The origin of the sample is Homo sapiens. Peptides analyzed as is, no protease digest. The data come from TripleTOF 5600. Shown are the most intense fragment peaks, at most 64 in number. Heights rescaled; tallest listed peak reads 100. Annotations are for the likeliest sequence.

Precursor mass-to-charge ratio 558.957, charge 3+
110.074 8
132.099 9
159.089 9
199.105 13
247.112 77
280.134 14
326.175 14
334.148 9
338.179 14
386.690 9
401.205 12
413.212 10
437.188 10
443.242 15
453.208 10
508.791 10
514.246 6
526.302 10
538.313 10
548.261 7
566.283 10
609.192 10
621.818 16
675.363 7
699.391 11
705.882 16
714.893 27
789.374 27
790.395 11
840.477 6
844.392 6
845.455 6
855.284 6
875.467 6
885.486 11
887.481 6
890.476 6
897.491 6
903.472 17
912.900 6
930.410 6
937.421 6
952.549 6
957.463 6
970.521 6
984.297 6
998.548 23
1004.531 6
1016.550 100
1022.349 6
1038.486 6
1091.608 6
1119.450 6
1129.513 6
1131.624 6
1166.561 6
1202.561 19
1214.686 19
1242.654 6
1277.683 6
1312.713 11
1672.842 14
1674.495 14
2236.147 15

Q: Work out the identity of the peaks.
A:
247.11 → y2+ +PM
334.15 → y3+ +S
885.49 → y8+
338.18 → b3+ +ISH
453.21 → b4+ +D
566.28 → b5+ +L
790.40 → b7+ +HS
903.47 → b8+ +L
1016.55 → b9+ +L
1242.65 → b11+ +PE
621.82 → b11++
386.69 → b7-H2O++
998.55 → b9-H2O+
705.88 → b13-H2O++
326.18 → int PEV
110.07 → Imm-H

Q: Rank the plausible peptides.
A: ISHDLHSLLPEVSPM
Conf.: 0.99
Next best: none in contention

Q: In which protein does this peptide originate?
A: CMP-N-acetylneuraminate-poly-alpha-2,8-sialyltransferase (ST8SIA4, Q92187), residues 120 to 134.

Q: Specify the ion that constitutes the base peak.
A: m/z 1016.550 is labelled b9+, which refers to the first 9 residues (ISHDLHSLL), charge 1+.